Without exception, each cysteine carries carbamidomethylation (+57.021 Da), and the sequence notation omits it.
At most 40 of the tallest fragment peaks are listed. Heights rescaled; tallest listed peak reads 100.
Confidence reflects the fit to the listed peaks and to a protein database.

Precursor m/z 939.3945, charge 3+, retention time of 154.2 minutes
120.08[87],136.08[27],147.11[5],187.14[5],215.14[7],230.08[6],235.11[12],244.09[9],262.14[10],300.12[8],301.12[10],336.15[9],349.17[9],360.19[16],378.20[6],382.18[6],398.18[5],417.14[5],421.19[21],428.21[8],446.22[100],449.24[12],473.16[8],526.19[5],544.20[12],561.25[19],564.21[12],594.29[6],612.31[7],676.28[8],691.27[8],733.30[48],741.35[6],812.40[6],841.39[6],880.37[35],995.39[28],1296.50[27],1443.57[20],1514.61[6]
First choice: LTYAYFAGGDAGDAFD[-18.0106]GFDFGDDPSDK, probability 0.85
Modified residues: dehydration on D16 | Elemental formula: C128H166N28O45 | Bonds covered: 16 of 26 | Protein match: Fibrinogen gamma chain (FGG, P02679) | Taxon: Homo sapiens | Residues the ladder does not order: L1-T2, F6-D13, D16-F18
Peak labels: 446.22: y4 | 120.08: F immonium | 733.30: y7 | 880.37: y8 | 995.39: y9 | 1296.50: y12 | 136.08: Y immonium | 1443.57: y13 | 561.25: y5 | 360.19: b3-H2O | 235.11: YA internal | 449.24: b4 | 262.14: y2 | 301.12: AGGD internal | 349.17: y3 | 244.09: GDA internal | 336.15: TYA internal | 428.21: y4-H2O | 300.12: DPS internal | 676.28: y6 | 612.31: b5 | 215.14: b2 | 382.18: AYF internal | 378.20: b3 | 230.08: GGD internal | 812.40: b7-H2O | 594.29: b5-H2O | 1514.61: y14 | 741.35: b6-H2O | 187.14: a2 | 417.14: D[-18.0106]GFD internal | 147.11: y1

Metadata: The sample under study is from Homo sapiens. Conditions of this sample: material: L-PRF conditioned medium; extract: conditioned medium, 3 kDa ultrafiltration. Proteolysis was carried out with trypsin. Precursors were fragmented using HCD; instrument: LTQ Orbitrap Elite.